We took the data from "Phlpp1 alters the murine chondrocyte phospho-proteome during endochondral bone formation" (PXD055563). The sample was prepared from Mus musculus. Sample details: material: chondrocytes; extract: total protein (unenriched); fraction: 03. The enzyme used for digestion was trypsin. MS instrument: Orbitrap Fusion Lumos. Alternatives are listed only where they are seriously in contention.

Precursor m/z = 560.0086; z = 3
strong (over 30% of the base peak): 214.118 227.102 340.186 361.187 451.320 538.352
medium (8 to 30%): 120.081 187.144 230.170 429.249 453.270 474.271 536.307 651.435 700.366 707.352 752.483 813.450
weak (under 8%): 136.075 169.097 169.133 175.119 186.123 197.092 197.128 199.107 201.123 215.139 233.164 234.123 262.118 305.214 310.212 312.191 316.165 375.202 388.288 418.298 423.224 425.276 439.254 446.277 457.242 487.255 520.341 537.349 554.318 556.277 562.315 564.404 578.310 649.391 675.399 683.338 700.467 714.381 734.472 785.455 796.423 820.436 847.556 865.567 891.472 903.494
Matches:
* VNFLPEIITLSK(+304.21) | 99%
PTMs: a TMTpro tag on K12 | Molecular formula: C73[13C]7H133N15[15N]2O21 | Error: +0.1 ppm | Intensity explained: 77% | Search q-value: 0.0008 | Order taken from the database: V1-N2, P5-E6
Labelled peaks:
| m/z | ion |
|---|---|
| 120.081 | Imm-F |
| 186.123 | a2+ |
| 187.144 | internal IT-CO |
| 197.092 | b2-NH3+ |
| 197.128 | internal IT-H2O |
| 199.107 | internal PE-CO |
| 201.123 | internal LS |
| 214.118 | b2+ |
| 215.139 | internal IT |
| 227.102 | internal PE |
| 234.123 | internal NF-CO |
| 262.118 | internal NF |
| 305.214 | intact tag |
| 340.186 | internal LPE |
| 361.187 | b3+ |
| 375.202 | internal NFL |
| 446.277 | a4+ |
| 451.320 | y1+ |
| 453.270 | internal LPEI |
| 457.242 | b4-NH3+ |
| 474.271 | b4+ |
| 487.255 | internal FLPE |
| 520.341 | y2-H2O+ |
| 538.352 | y2+ |
| 554.318 | internal PEIIT |
| 651.435 | y3+ |
| 683.338 | b6-NH3+ |
| 700.366 | b6+ |
| 734.472 | y4-H2O+ |
| 752.483 | y4+ |
| 785.455 | a7+ |
| 796.423 | b7-NH3+ |
| 813.450 | b7+ |
| 847.556 | y5-H2O+ |
| 865.567 | y5+ |